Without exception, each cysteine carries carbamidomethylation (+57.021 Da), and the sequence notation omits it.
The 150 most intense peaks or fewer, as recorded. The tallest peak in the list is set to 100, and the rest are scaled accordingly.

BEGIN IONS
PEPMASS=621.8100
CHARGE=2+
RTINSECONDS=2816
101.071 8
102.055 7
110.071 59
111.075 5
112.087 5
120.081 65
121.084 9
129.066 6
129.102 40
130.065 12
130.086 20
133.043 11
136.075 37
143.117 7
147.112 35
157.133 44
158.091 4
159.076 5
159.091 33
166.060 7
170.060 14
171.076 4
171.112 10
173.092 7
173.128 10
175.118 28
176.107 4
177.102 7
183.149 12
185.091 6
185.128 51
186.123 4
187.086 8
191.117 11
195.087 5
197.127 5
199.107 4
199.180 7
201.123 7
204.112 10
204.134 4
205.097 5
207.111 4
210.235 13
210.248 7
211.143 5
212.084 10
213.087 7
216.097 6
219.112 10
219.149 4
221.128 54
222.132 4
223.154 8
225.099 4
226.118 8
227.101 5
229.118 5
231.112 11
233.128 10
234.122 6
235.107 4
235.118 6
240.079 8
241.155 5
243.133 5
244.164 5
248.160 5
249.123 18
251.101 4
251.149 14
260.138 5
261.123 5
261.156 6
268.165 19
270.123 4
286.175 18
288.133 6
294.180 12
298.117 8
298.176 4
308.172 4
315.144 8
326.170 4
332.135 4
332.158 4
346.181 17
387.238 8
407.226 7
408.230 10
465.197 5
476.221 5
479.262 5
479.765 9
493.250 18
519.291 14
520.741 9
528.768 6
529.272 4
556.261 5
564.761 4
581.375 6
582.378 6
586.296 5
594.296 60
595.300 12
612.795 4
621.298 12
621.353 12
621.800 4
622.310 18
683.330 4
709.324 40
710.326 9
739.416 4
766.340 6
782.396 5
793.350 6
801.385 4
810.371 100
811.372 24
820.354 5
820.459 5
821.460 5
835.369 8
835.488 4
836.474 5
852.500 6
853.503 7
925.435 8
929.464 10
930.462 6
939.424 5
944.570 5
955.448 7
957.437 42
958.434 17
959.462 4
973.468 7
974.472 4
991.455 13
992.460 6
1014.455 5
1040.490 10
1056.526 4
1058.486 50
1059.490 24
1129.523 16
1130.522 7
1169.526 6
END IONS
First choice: LATFTDTFGNR, probability 99%
Molecular formula: C55H83N15O18
Error: +1.1 ppm
Protein: Carboxypeptidase Q (LOC116289924, A0A6P8H8F7)
Marked peaks: 112.09 = Imm-R-NH3 | 120.08 = Imm-F | 121.08 = Imm-F isotope | 157.13 = a2 | 158.09 = y1-NH3 | 173.09 = int AT | 175.12 = y1 | 177.10 = int FG-CO | 185.13 = b2 | 205.10 = int FG | 221.13 = int TF-CO | 222.13 = int TF-CO isotope | 231.11 = int TF-H2O | 249.12 = int TF | 268.17 = b3-H2O | 286.18 = b3 | 346.18 = y3 | 465.20 = int TFTD | 476.22 = y4-NH3 | 493.25 = y4 | 520.74 = y9-H2O++ | 556.26 = y10-H2O++ | 594.30 = y5 | 595.30 = y5 isotope | 612.80 = prec-H2O++ | 709.32 = y6 | 710.33 = y6 isotope | 793.35 = y7-NH3 | 810.37 = y7 | 811.37 = y7 isotope | 939.42 = y8-H2O | 957.44 = y8 | 958.43 = y8 isotope | 1058.49 = y9 | 1059.49 = y9 isotope | 1129.52 = y10 | 1130.52 = y10 isotope

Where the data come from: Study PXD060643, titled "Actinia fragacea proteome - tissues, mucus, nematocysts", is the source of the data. Biological source: Actinia fragacea. The protein sample was treated with trypsin for digestion. Tandem mass spectra were obtained on Q Exactive HF.